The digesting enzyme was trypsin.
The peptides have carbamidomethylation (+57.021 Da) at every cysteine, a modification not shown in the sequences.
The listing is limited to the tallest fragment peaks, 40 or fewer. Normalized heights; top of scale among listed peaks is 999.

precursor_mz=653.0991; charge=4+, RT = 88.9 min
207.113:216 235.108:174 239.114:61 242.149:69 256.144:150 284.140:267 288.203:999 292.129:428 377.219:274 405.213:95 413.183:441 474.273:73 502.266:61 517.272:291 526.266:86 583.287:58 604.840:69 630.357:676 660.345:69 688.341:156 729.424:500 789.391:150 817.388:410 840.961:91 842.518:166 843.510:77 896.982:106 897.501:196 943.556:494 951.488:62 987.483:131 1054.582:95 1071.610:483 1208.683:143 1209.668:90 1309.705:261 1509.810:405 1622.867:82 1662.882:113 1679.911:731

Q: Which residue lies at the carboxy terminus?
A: Arginine, written R.

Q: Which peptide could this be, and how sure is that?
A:
#1 YAGLPWELGLAETHQTLVLNDLR 0.99

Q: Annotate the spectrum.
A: a2 (207.113), b2 (235.108), internal-TH (239.114), internal-AGL (242.149), internal-PW-CO (256.144), internal-PW (284.140), y2 (288.203), b3 (292.129), a4 (377.219), b4 (405.213), internal-PWE (413.183), a5 (474.273), b5 (502.266), y4 (517.272), internal-LPWE (526.266), internal-PWELG (583.287), y10^2 (604.840), y5 (630.357), b6 (688.341), y6 (729.424), a7 (789.391), b7 (817.388), y8 (943.556), b9 (987.483), y9-NH3 (1054.582), y9 (1071.610), y10 (1208.683), y13 (1509.810), y15-NH3 (1662.882), y15 (1679.911)

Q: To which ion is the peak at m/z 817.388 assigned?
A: m/z 817.388 is assigned as b7, that is, the first 7 residues (YAGLPWE), charge 1+.

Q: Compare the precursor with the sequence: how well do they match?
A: Using the theoretical m/z of 653.0985, one obtains an error of +0.9 ppm.

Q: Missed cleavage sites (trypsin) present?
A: No missed cleavages.

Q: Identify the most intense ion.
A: What appears at m/z 288.203 is y2, namely the last 2 residues (LR), charge 1+.